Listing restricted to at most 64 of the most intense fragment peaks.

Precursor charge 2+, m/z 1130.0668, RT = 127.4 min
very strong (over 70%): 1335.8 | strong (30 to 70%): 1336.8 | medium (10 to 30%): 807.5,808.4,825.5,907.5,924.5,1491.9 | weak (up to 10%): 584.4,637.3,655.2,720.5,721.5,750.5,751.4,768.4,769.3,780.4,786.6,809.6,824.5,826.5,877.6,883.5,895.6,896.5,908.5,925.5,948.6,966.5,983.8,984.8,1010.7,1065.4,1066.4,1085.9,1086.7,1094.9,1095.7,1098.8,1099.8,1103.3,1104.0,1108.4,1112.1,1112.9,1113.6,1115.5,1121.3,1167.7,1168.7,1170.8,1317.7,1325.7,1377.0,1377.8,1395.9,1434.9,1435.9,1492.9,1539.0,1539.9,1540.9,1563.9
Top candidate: [Carbamidomethyl]-SYFEALGVPAGQVYPIAYEK
Reliability: very low
Measured neutral mass: 2258.119 Da
Matched peaks: 720.5 y6+, 883.5 y7+, 1167.7 y10+, 1335.8 y12+, 1434.9 y13+, 1491.9 y14+, 584.4 b4+, 655.2 b5+, 768.4 b6+, 825.5 b7+, 924.5 b8+, 1539.9 b14+, 1317.7 y12-H2O+, 637.3 b5-H2O+, 750.5 b6-H2O+, 751.4 b6-NH3+, 807.5 b7-H2O+, 907.5 b8-NH3+, 896.5 a8+, 1121.3 precursor-H2O++, 721.5 y6+ isotope, 769.3 b6+ isotope, 826.5 b7+ isotope, 908.5 b8-NH3+ isotope, 925.5 b8+ isotope, 1168.7 y10+ isotope, 1336.8 y12+ isotope, 1435.9 y13+ isotope, 1492.9 y14+ isotope, 1540.9 b14+ isotope

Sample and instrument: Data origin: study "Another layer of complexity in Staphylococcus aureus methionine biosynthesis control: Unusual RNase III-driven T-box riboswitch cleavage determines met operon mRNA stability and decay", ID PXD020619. Sample: Staphylococcus aureus subsp. aureus str. Newman. Sample conditions: strain: Newman; material: cells; medium: chemically defined medium without methionine; treatment: methionine addition after methionine deprivation; dose: 10 mM methionine; time: 60 min after methionine addition; method: Orbitrap Elite, label-free. Protease: trypsin. How were the ions fragmented? By CID. The fragment scans are low resolution (about ±0.5 m/z).